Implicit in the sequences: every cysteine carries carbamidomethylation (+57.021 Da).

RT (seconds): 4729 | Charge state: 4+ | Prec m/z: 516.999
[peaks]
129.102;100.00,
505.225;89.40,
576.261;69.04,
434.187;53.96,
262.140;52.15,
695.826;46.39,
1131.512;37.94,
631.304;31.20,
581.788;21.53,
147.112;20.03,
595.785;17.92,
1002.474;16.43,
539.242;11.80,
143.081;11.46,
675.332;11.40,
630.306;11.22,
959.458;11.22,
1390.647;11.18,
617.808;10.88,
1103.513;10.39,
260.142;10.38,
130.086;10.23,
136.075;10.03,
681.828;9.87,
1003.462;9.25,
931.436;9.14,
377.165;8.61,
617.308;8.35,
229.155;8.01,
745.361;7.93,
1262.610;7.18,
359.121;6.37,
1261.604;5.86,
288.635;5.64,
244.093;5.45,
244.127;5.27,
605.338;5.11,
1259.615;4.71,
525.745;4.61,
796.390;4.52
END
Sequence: MKGDYYRYLAEVAAGDDK
ID confidence: 0.99
Modified residues: none | Matched intensity: 77% | Bond coverage: 11 of 17 | Measured neutral mass: 2063.967 Da | Residues whose order the peaks leave open: M1-K2, G3-Y8
Peak assignments: 129.10 is y1-H2O, 130.09 is y1-NH3, 136.08 is immonium Y, 143.08 is int. AA, 147.11 is y1, 244.09 is int. AGD, 244.13 is y2-H2O, 260.14 is b2, 262.14 is y2, 288.64 is y6²⁺, 359.12 is int. AGDD, 377.17 is y3, 434.19 is y4, 505.23 is y5, 539.24 is b8²⁺, 576.26 is y6, 595.79 is b9²⁺, 631.30 is b10²⁺, 675.33 is y7, 695.83 is b11²⁺, 745.36 is b12²⁺, 1261.60 is b10, 1262.61 is b10 M+1, 1390.65 is b11

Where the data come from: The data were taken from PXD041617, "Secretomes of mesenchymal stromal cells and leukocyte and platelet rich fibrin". The analysed material came from Homo sapiens. The sample: material: L-PRF conditioned medium; extract: conditioned medium, 3 kDa ultrafiltration. The protein sample was treated with trypsin for digestion. Acquisition: HCD on LTQ Orbitrap Elite.